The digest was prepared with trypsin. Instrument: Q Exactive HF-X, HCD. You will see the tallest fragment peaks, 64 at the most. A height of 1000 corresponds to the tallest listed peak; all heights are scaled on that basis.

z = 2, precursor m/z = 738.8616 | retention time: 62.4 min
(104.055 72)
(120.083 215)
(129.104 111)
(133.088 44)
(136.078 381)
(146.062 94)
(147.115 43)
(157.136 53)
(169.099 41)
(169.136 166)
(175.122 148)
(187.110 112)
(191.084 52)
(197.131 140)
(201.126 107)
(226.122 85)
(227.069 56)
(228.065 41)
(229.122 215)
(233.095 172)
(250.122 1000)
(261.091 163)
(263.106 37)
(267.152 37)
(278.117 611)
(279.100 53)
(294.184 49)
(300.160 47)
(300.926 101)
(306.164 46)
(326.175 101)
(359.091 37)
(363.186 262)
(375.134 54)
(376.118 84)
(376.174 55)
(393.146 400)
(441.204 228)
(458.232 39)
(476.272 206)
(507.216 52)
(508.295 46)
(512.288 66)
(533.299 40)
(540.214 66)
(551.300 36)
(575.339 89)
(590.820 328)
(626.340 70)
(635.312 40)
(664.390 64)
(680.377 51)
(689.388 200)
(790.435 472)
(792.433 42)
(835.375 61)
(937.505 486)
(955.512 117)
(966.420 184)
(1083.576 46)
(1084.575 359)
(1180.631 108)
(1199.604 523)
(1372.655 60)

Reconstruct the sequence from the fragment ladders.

Precursor: m/z 738.8616; charge: 2+; neutral mass: 1475.709 Da.

Take water plus a proton (19.018) as the start and read the y series from the C-terminus:
y1 175.122: +156.104 = R
y2 306.164: +131.042 = M
y3 363.186: +57.022 = G
y4 476.272: +113.086 = L/I
y5 575.339: +99.067 = V
y6 689.388: +114.049 = N
y7 790.435: +101.047 = T
y8 937.505: +147.070 = F
y9 1084.575: +147.070 = F
y10 1199.604: +115.029 = D
Going from the last y ion to the whole peptide (MH+): 277.11 = tentatively N + Y, order unknown

Beginning at a proton (1.007), read the b ions from the N-terminus:
b2 278.117: +277.110 = tentatively N + Y, order unknown
b3 393.146: +115.029 = D
b4 540.214: +147.068 = F

The steps fix [277.110 Da]DFFTNVLGMR, where a mass stands for residues that they leave open. Leu and Ile weigh the same, so both are written L.

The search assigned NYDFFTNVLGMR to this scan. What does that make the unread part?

277.110 = NY (calculated 277.106)
Calculated mass 1475.687 Da; observed 1475.709 Da.

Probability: 99%
Labelled peaks:
250.122 a2
278.117 b2
1199.604 y10
937.505 y8
790.435 y7
393.146 b3
136.078 Imm-Y
1084.575 y9
363.186 y3
120.083 Imm-F
476.272 y4
689.388 y6
261.091 b2-NH3
175.122 y1
575.339 y5
376.118 b3-NH3
104.055 Imm-M
540.214 b4
375.134 b3-H2O
279.100 internal YD
306.164 y2
263.106 internal DF